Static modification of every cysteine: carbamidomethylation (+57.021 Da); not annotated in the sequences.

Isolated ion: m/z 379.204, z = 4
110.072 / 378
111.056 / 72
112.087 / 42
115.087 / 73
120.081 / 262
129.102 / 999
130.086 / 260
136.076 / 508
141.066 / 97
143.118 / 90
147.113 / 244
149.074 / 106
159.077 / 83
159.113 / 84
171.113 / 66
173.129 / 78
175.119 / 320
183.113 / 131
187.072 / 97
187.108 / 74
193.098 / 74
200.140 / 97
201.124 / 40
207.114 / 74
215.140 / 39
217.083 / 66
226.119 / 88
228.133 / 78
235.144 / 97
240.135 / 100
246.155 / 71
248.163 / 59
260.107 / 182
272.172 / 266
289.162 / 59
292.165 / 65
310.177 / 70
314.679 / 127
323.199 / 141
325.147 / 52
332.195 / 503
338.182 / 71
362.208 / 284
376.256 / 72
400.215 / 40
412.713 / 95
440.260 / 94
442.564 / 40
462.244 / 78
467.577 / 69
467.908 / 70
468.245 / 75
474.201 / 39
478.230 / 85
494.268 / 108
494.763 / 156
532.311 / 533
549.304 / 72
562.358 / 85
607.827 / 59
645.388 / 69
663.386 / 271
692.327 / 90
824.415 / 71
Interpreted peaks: 129.102 is y1-H2O | 130.086 is y1-NH3 | 136.076 is immonium Y | 143.118 is a2 | 147.113 is y1 | 159.113 is y4^3 | 171.113 is b2 | 248.163 is y2 | 376.256 is y3 | 412.713 is y7^2 | 462.244 is y8^2 | 467.577 is y12^3 | 467.908 is y12^3 iso1 | 468.245 is y12^3 iso2 | 478.230 is int GEKY | 562.358 is y5 | 607.827 is y10^2 | 824.415 is y7
Peptide call: IGEKYVDM[+15.9949]SVKTK - 99%
Molecular formula: C66H112N16O22S | Bonds covered: 10 of 12 | Taxon: Homo sapiens

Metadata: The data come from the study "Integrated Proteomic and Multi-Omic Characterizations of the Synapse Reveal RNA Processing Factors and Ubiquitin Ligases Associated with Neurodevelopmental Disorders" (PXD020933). The study covers Homo sapiens and Mus musculus. The sample: strain: hiPSC-derived induced neurons; material: induced neurons; time: 3 weeks; extract: postsynaptic density fraction. The digesting enzyme was trypsin. Spectra were recorded on Q Exactive using HCD fragmentation.